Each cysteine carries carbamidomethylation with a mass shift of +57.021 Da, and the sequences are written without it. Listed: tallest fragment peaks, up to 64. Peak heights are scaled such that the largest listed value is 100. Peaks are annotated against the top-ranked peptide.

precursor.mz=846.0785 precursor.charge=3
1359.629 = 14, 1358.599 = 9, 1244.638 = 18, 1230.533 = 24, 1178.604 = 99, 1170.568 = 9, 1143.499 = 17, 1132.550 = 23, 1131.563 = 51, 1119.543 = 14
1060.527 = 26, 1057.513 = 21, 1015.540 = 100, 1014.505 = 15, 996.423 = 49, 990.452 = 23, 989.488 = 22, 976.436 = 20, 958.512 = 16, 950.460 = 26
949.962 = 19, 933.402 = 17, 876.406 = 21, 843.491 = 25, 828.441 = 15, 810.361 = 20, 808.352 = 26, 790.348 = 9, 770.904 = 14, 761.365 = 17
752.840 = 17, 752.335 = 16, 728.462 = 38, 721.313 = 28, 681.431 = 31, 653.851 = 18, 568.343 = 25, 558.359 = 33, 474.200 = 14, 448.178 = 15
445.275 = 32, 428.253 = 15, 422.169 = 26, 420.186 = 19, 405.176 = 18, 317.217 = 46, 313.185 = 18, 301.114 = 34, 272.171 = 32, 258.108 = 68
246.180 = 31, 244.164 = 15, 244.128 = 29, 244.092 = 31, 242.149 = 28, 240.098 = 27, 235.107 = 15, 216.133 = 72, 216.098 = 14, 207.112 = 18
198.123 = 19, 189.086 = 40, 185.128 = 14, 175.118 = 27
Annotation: 189.086 (b2+) | 198.123 (SK-H2O internal) | 207.112 (SF-CO internal) | 216.133 (SK internal) | 235.107 (SF internal) | 242.149 (LQ internal) | 244.092 (GDA internal) | 246.180 (y2+) | 258.108 (b3-H2O+) | 313.185 (LQA internal) | 317.217 (y3+) | 405.176 (b4-H2O+) | 428.253 (y4-NH3+) | 445.275 (y4+) | 558.359 (y5+) | 653.851 (y12++) | 728.462 (y7+) | 752.335 (b14-H2O++) | 752.840 (b14-NH3++) | 770.904 (y14++) | 810.361 (b8+) | 843.491 (y8+) | 933.402 (b18++) | 949.962 (y18++) | 950.460 (y18++ iso1) | 958.512 (y9+) | 996.423 (b10+) | 1015.540 (y10+) | 1057.513 (y20++) | 1143.499 (b11+) | 1178.604 (y11+) | 1230.533 (b12+)
Possible sequences:
- STSFSKGDADFSKYGDDGILQAVK - confident
Formula: C111H170N28O40 | Monoisotopic mass: 2535.2129 Da | Bonds covered: 17 of 23 | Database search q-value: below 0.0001 | Protein: Iron starvation induced protein (ISIP2A, B7FYL2) | Species: Phaeodactylum tricornutum | Measured neutral mass: 2535.214 Da | Order taken from the database: S1-T2, S3-F4, S5-K6, G7-D8, A9-D10, V23-K24

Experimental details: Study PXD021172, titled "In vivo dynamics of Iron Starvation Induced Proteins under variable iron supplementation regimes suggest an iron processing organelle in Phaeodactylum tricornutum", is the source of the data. Sampled organism(s): Phaeodactylum tricornutum. Sample conditions: material: cells. Digestion protease: trypsin. Which instrument? Q Exactive Plus.